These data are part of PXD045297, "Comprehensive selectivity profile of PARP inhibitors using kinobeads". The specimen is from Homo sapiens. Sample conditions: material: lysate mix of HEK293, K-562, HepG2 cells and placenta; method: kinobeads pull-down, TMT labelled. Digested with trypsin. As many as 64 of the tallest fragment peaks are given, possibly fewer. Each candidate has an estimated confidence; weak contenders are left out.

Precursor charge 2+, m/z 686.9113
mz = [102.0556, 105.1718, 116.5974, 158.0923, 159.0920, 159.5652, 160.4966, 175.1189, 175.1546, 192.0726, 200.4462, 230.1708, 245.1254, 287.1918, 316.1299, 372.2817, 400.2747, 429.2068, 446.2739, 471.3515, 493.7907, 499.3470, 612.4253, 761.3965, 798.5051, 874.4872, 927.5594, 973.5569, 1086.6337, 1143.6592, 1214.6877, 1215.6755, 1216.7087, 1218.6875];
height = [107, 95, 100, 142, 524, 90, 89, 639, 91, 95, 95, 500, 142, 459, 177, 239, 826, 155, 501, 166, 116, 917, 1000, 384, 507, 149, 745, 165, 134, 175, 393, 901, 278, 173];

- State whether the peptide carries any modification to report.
  Yes; a TMT 6/10/11-plex tag on the N-terminus.

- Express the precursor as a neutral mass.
  With 1.00728 as the proton mass, (m/z − 1.00728) × 2 = 1371.808 Da.

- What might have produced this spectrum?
  (+229.16)-GLVLWELASR (confidence 0.99)

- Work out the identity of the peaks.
  612.4253: b_4, 499.3470: b_3, 400.2747: b_2, 927.5594: b_6, 175.1189: y_1, 159.0920: W immonium, 798.5051: b_5, 446.2739: y_4, 230.1708: intact tag, 287.1918: b_1, 761.3965: y_6, 372.2817: a_2, 316.1299: int WE, 471.3515: a_3, 973.5569: y_8, 874.4872: y_7, 245.1254: y_2-NH3, 158.0923: y_1-NH3, 1086.6337: y_9, 102.0556: E immonium